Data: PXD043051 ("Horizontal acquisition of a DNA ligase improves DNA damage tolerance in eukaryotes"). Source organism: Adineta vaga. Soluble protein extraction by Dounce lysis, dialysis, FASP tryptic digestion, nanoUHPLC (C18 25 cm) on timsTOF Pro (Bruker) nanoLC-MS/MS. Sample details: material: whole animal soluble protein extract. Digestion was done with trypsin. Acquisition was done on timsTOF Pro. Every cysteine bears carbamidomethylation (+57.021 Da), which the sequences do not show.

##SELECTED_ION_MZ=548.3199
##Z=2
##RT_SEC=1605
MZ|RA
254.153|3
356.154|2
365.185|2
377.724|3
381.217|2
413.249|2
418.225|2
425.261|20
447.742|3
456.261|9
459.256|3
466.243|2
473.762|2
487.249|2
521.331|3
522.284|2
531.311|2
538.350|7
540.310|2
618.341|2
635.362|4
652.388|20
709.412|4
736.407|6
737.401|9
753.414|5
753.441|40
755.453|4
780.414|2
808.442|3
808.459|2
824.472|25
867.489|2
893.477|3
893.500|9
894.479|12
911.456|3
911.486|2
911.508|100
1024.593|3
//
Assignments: y3 425.261, y4 538.350, y5 652.388, y6 753.441, y7 824.472, y8 911.508, y8++ 456.261, y9 1024.593, b8 808.442, y5-NH3 635.362, y6-NH3 736.407, y8-H2O 893.500, y8-NH3 894.479, y8-NH3++ 447.742, b3-H2O 254.153, internal-TNLH 466.243
Proposed sequence: AISATNLHLR (confidence 99%)
Mods: none; Calculated mass: 1094.6196 Da; Precursor mass error: +5.1 ppm; Intensity explained: 79%; Precursor neutral mass: 1094.625 Da; Order taken from the database: L9-R10